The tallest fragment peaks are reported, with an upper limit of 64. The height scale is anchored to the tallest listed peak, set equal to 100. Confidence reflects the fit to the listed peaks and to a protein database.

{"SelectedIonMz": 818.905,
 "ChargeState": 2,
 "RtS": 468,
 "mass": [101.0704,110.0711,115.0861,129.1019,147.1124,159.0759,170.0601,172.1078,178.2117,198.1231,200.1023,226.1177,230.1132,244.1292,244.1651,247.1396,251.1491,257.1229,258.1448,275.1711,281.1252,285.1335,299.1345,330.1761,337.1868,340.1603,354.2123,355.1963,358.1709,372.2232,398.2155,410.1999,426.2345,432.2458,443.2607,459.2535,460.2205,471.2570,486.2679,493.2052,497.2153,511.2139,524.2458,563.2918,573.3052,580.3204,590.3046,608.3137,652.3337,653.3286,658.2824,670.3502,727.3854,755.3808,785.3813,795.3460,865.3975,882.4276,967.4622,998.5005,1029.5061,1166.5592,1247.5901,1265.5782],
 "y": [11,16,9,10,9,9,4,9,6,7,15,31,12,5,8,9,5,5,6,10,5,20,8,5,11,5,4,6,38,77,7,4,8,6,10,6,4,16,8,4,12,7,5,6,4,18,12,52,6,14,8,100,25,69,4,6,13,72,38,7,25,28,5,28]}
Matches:
* TGAQIHFPDPSNPQK (prob. 0.99)
Modifications: none; Chemical formula: C72H109N21O23; Calculated monoisotopic mass: 1635.8005 Da; Intensity explained: 89%; Backbone bonds with an ion: 12 of 14; Order not fixed by the main ion series: T1-G2, P10-S11
Fragment annotation:
  101.0704 Q immonium
  110.0711 H immonium
  129.1019 y1-H2O
  147.1124 y1
  159.0759 b2
  172.1078 internal-AQ-CO
  198.1231 internal-PQ-CO
  200.1023 internal-AQ
  226.1177 internal-PQ
  230.1132 b3
  251.1491 internal-IH
  257.1229 internal-GAQ
  258.1448 y2-NH3
  275.1711 y2
  281.1252 internal-PSN-H2O
  285.1335 internal-HF
  299.1345 internal-PSN
  330.1761 a4
  340.1603 b4-H2O
  354.2123 y3-H2O
  355.1963 y3-NH3
  358.1709 b4
  372.2232 y3
  398.2155 internal-IHF
  443.2607 a5
  471.2570 b5
  486.2679 y4
  497.2153 internal-HFPD
  511.2139 internal-PDPSN
  524.2458 b10-NH3++
  580.3204 a6
  590.3046 b6-H2O
  608.3137 b6
  652.3337 y6-H2O
  653.3286 y6-NH3
  670.3502 y6
  727.3854 a7
  755.3808 b7
  785.3813 y7
  865.3975 y8-NH3
  882.4276 y8
  967.4622 b9
  1029.5061 y9
  1166.5592 y10
  1247.5901 b12-H2O
  1265.5782 b12

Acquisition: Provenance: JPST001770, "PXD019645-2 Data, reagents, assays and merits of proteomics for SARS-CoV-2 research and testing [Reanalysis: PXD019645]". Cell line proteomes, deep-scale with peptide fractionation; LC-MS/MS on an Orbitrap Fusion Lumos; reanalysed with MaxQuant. Digestion protease: trypsin. Measurements were performed with Orbitrap Fusion Lumos as the instrument.